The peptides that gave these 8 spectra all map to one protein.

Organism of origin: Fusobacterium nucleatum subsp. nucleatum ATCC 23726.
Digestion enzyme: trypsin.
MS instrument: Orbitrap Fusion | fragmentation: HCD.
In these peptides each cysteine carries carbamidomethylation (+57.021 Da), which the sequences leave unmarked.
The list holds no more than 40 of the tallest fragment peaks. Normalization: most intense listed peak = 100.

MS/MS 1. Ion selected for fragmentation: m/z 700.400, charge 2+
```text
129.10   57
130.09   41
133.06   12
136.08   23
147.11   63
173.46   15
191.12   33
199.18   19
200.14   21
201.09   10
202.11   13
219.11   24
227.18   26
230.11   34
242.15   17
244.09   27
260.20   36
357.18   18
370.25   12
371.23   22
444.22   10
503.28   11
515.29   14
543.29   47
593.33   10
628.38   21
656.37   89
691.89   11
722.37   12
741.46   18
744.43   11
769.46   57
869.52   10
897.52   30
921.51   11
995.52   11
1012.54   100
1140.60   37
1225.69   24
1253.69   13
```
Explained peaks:
y1 +K: 147.11
y2 +L: 260.20
y4 +DQ: 503.28
y6 +LQ: 744.43
b4: 444.22
b5 +V: 543.29
b6 +I: 656.37
b7 +L: 769.46
b8 +Q: 897.52
b9 +D: 1012.54
b10 +Q: 1140.60
b11 +L: 1253.69
y1-H2O: 129.10
y1-NH3: 130.09
y3-H2O: 370.25
y3-NH3: 371.23
b9-NH3: 995.52
a5: 515.29
a6: 628.38
a7: 741.46
a8: 869.52
a11: 1225.69
precursor-NH3++: 691.89
internal IL-CO: 199.18
internal IL: 227.18
internal LQ: 242.15
internal QD: 244.09
internal LQD: 357.18
Putative IDs:
* RDTAVILQDQLK	confident

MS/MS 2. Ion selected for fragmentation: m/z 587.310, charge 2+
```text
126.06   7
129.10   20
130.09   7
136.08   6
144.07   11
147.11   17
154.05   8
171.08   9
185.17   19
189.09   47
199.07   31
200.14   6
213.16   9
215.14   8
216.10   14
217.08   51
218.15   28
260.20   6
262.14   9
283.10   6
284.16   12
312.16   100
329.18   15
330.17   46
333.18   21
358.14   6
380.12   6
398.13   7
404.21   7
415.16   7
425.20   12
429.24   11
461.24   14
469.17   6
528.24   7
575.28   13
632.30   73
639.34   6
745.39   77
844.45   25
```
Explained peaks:
y1 +K: 147.11
y2 +A: 218.15
y3 +D: 333.18
y4 +A: 404.21
y5 +G: 461.24
y6 +N: 575.28
y7 +G: 632.30
y8 +I: 745.39
y9 +V: 844.45
b2 +DT: 217.08
b3 +L: 330.17
b4 +V: 429.24
y1-H2O: 129.10
y1-NH3: 130.09
y2-H2O: 200.14
b2-H2O: 199.07
b3-H2O: 312.16
a2: 189.09
internal LV-CO: 185.17
internal LV: 213.16
internal TL: 215.14
internal NGAD: 358.14
Putative IDs:
* DTLVIGNGADAK	confident

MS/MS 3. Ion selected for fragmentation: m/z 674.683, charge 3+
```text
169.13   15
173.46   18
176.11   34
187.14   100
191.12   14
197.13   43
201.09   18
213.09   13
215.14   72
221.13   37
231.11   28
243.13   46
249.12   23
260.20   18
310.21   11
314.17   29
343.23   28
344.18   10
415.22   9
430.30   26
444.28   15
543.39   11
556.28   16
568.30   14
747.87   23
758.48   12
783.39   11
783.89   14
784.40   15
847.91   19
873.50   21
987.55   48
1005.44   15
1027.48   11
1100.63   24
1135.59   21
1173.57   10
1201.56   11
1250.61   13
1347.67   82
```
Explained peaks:
y3 +PVK: 343.23
y4 +T: 444.28
y9: 1135.59
y9++: 568.30
y10 +D: 1250.61
y11 +P: 1347.67
y12++ +F: 747.87
y13++ +A: 783.39
y14++ +E: 847.91
b2 +IT: 215.14
b2-H2O: 197.13
b3-H2O: 310.21
a2: 187.14
internal EA: 201.09
internal PD: 213.09
internal LE: 243.13
internal LEA: 314.17
internal TLE: 344.18
internal TLEA: 415.22
y13++ M+1: 783.89
y13++ M+2: 784.40
Putative IDs:
* ITLEAFPDYWRGETPVK	confident
Probable second peptide in the scan: FTLNDNTLGLLK, charge 2, m/z 674.88; its peaks: b2 249.12, y2 260.20, y4 430.30, y5 543.39, y7 758.48, y8 873.50, y9 987.55, y10 1100.63

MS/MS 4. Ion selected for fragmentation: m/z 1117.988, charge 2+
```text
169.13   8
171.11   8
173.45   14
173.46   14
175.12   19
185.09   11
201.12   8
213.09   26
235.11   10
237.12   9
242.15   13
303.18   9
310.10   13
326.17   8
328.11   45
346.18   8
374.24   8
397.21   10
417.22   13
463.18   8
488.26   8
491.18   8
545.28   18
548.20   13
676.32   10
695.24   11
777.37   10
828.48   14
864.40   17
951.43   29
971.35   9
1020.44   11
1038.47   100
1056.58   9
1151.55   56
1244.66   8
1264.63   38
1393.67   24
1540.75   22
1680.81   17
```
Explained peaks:
y1 +R: 175.12
y3 +GN: 346.18
y4 +A: 417.22
y5 +A: 488.26
y6 +G: 545.28
y7 +M: 676.32
y8 +T: 777.37
y9 +S: 864.40
y10 +S: 951.43
y11 +S: 1038.47
y12 +I: 1151.55
y13 +L: 1264.63
y14 +E: 1393.67
y15 +F: 1540.75
b2 +DP: 213.09
b3 +D: 328.11
b4 +Y: 491.18
b5 +G: 548.20
b6 +M[Oxidation]: 695.24
b8 +FE: 971.35
y17-CH4SO: 1680.81
b3-H2O: 310.10
a2: 185.09
a4: 463.18
internal IS: 201.12
Putative IDs:
* DPDYGM[Oxidation]FELISSSTMGAAGNR	confident

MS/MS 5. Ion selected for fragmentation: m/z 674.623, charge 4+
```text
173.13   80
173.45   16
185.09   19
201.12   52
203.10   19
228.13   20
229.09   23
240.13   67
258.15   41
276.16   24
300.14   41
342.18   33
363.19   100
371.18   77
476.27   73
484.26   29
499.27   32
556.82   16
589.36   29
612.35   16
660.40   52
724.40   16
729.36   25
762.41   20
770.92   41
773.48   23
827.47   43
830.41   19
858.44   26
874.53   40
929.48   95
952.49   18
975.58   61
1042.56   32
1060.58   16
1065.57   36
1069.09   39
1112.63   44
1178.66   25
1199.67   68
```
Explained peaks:
y2 +EK: 276.16
y3 +S: 363.19
y4 +L: 476.27
y5 +I: 589.36
y6 +A: 660.40
y7 +I: 773.48
y8 +T: 874.53
y9 +T: 975.58
y10 +H: 1112.63
y10++: 556.82
y11 +S: 1199.67
y14++ +NNL: 770.92
y15++ +L: 827.47
y20++: 1069.09
b2 +VT: 201.12
b8: 858.44
b9 +A: 929.48
b10 +I: 1042.56
y2-H2O: 258.15
y14-NH3++: 762.41
y20-NH3++: 1060.58
a2: 173.13
internal TT-H2O: 185.09
internal TT: 203.10
internal LN: 228.13
internal NN: 229.09
internal PMA: 300.14
internal LNN: 342.18
internal PMAA: 371.18
internal PMAAI: 484.26
Putative IDs:
* VTTEKPMAAILNNLSHTTIAILSEK	confident

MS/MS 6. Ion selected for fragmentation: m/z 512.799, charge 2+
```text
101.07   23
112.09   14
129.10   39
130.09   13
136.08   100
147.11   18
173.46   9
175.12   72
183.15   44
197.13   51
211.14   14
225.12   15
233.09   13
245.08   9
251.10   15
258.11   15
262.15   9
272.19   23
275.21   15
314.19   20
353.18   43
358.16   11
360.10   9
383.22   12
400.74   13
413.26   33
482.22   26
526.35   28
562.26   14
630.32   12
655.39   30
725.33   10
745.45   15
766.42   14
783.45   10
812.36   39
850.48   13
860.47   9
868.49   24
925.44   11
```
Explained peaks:
y1 +R: 175.12
y4++ +IVR: 272.19
y6++ +QE: 400.74
b2 +[Gln->pyro-Glu]-QI: 225.12
b3 +Q: 353.18
b4 +E: 482.22
b7 +IVR: 850.48
y2-NH3: 314.19
y3-NH3: 413.26
y4-NH3: 526.35
y5-NH3: 655.39
y6-NH3: 783.45
a2: 197.13
internal QE: 258.11
immonium Q: 101.07
immonium R-NH3: 112.09
Putative IDs:
* [Gln->pyro-Glu]-QIQEIVRR	confident

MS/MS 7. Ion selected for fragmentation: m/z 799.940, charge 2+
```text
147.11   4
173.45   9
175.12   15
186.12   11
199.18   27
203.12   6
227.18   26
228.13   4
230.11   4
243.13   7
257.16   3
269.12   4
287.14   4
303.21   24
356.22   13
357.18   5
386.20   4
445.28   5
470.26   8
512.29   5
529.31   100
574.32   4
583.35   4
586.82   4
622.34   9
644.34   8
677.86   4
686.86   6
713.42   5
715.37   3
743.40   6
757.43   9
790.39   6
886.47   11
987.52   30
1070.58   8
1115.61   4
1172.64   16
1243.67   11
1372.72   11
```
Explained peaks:
y1 +R: 175.12
y2 +K: 303.21
y4 +PE: 529.31
y5 +D: 644.34
y6 +L: 757.43
y7 +E: 886.47
y8 +T: 987.52
y9 +K: 1115.61
y10 +G: 1172.64
y10++: 586.82
y11 +A: 1243.67
y11++: 622.34
y12 +E: 1372.72
y12++: 686.86
y13++ +L: 743.40
b2 +LL: 227.18
b3 +E: 356.22
b7: 713.42
b10 +ELD: 1070.58
y4-NH3: 512.29
y12-H2O++: 677.86
a2: 199.18
internal GK: 186.12
internal LE: 243.13
internal AGK: 257.16
internal EAGK: 386.20
Putative IDs:
* LLEAGKTELDPEKR	confident

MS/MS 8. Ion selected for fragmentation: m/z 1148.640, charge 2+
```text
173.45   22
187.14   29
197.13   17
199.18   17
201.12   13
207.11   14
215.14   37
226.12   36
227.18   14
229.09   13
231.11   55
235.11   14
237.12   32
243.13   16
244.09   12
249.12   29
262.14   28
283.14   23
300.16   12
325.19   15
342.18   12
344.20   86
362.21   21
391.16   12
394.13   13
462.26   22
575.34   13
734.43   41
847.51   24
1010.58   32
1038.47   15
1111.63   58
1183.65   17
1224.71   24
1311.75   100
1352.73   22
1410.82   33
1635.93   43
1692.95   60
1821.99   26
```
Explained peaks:
y6: 734.43
y7 +L: 847.51
y8 +Y: 1010.58
y9 +T: 1111.63
y10 +I: 1224.71
y11 +S: 1311.75
y12 +V: 1410.82
y14 +PQ: 1635.93
y15 +G: 1692.95
y16 +E: 1821.99
b2 +FT: 249.12
b3 +L: 362.21
b2-H2O: 231.11
b3-H2O: 344.20
internal TL-CO: 187.14
internal TL-H2O: 197.13
internal LL-CO: 199.18
internal SI: 201.12
internal TL: 215.14
internal PQ: 226.12
internal LL: 227.18
internal LE: 243.13
internal GPQ: 283.14
internal LEG: 300.16
internal PQV: 325.19
Putative IDs:
* FTLLEGPQVSITYLGFNLRK	confident

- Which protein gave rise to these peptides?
  ABC transporter, substrate-binding protein, family 5 (oppA3, D5RBV3).

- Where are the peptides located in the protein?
  DTLVIGNGADAK (38-49), VTTEKPMAAILNNLSHTTIAILSEK (151-175), ITLEAFPDYWRGETPVK (205-221), FTLLEGPQVSITYLGFNLRK (263-282), RDTAVILQDQLK (365-376), DPDYGMFELISSSTMGAAGNR (414-434), LLEAGKTELDPEKR (445-458), QIQEIVRR (464-471).

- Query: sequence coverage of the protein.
  The protein has 511 residues and they cover 129 of them (25%).